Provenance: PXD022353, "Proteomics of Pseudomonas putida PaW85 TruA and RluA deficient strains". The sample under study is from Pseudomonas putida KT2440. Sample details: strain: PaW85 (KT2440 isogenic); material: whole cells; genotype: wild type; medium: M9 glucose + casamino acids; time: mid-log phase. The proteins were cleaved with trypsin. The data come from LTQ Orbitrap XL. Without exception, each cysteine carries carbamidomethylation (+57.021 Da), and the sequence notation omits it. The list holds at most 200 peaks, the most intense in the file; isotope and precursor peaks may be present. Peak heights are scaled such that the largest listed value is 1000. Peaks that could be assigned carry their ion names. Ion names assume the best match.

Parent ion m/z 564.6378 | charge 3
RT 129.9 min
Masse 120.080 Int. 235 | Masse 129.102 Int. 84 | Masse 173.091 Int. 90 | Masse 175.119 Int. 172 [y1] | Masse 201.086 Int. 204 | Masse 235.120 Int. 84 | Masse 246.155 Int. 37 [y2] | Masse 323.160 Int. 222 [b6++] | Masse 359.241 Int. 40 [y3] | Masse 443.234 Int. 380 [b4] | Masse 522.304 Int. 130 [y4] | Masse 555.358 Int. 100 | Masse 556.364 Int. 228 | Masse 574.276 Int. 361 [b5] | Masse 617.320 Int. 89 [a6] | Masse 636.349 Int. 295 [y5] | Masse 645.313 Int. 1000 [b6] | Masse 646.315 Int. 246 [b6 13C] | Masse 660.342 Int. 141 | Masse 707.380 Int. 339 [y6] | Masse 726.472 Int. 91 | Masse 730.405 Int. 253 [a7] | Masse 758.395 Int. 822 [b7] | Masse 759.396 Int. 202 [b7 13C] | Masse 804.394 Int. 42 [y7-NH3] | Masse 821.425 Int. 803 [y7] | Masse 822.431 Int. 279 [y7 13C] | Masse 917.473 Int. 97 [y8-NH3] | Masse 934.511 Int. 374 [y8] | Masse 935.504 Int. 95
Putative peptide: RASQMAILNANYIAR
Estimated probability: 99%
Other candidates: none found
Modified residues: none
Monoisotopic mass: 1690.8937 Da
Precursor mass error: -1.3 ppm
Matched intensity: 82%
Residues whose order the peaks leave open: R1-Q4